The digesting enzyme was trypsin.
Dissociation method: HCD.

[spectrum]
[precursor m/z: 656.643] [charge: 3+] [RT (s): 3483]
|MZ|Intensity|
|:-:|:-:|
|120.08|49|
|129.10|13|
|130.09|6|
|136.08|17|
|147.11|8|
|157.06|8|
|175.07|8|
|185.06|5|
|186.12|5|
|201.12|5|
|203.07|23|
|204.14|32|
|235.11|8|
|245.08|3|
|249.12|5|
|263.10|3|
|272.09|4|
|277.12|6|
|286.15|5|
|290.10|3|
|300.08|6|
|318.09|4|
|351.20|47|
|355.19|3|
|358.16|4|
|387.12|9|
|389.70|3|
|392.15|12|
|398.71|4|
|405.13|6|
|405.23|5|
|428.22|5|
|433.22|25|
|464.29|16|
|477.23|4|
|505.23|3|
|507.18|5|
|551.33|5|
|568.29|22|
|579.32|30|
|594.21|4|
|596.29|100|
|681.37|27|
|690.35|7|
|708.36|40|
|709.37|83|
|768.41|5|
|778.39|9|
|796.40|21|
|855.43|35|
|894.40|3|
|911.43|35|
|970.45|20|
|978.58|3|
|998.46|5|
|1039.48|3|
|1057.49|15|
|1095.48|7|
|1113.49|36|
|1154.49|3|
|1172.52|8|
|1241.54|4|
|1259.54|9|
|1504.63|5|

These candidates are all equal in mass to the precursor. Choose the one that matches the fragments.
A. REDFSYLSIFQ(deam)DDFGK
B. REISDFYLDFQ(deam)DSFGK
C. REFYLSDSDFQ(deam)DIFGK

C.

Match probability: 0.99
Fragment matches: 596.29 b4 | 709.37 b5 | 120.08 immonium F | 351.20 y3 | 708.36 y6 | 1113.49 b9 | 911.43 b7 | 855.43 y7 | 204.14 y2 | 579.32 y5 | 681.37 a5 | 433.22 b3 | 203.07 SD internal | 568.29 a4 | 796.40 b6 | 970.45 y8 | 136.08 immonium Y | 464.29 y4 | 1057.49 y9 | 129.10 y1-H2O | 392.15 DFQ(deam) internal | 1259.54 y11 | 778.39 b6-H2O | 147.11 y1 | 1172.52 y10 | 175.07 SD-CO internal | 235.11 DF-CO internal | 1095.48 b9-H2O | 690.35 y6-H2O | 277.12 EF internal | 405.13 SDSD internal | 300.08 DSD-H2O internal | 130.09 y1-NH3 | 186.12 y2-H2O | 428.22 y7++ | 1504.63 b12 | 249.12 EF-CO internal | 768.41 a6 | 201.12 LS internal | 507.18 DFQ(deam)D internal | 185.06 SD-H2O internal | 286.15 b2 | 405.23 a3 | 998.46 b8 | 358.16 Q(deam)DI internal | 398.71 b6++ | 318.09 DSD internal | 1241.54 y11-H2O | 272.09 SDS-H2O internal | 263.10 DF internal | 290.10 SDS internal | 355.19 b5++ | 245.08 Q(deam)D internal | 505.23 FQ(deam)DI internal | 1039.48 y9-H2O | 894.40 b7-NH3 | 389.70 b6-H2O++